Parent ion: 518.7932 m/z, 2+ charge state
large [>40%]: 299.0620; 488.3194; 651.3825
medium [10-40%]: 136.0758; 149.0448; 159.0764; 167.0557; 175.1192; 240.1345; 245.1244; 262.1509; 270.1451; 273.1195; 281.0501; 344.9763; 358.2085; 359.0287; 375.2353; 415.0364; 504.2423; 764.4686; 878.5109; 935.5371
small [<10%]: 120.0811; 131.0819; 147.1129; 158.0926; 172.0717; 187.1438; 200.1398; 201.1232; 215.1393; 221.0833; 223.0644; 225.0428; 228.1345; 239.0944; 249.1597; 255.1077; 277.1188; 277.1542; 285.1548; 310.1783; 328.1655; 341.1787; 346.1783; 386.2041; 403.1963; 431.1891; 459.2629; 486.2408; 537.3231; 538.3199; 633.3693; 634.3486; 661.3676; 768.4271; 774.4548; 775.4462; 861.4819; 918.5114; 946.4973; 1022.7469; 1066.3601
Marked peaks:
* 131.08 = a2+
* 136.08 = immonium Y
* 158.09 = y1-NH3+
* 159.08 = b2+
* 172.07 = int GN
* 175.12 = y1+
* 200.14 = int NL-CO
* 201.12 = int LS
* 228.13 = int NL
* 245.12 = a3+
* 249.16 = int LY-CO
* 255.11 = b3-H2O+
* 262.15 = y2+
* 273.12 = b3+
* 277.15 = int LY
* 285.15 = int GNL
* 358.21 = y3-NH3+
* 375.24 = y3+
* 386.20 = b4+
* 459.26 = y8-H2O++
* 488.32 = y4+
* 633.37 = y5-H2O+
* 651.38 = y5+
* 764.47 = y6+
* 861.48 = y7-NH3+
* 878.51 = y7+
* 918.51 = y8-NH3+
* 935.54 = y8+
Assignment: TGNLYLLSR (prob. 99%)
Error: +0.5 ppm
Backbone bonds with an ion: 8 of 8
Neutral mass: 1035.572 Da

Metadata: Species: Homo sapiens. Fragment ions were generated by HCD.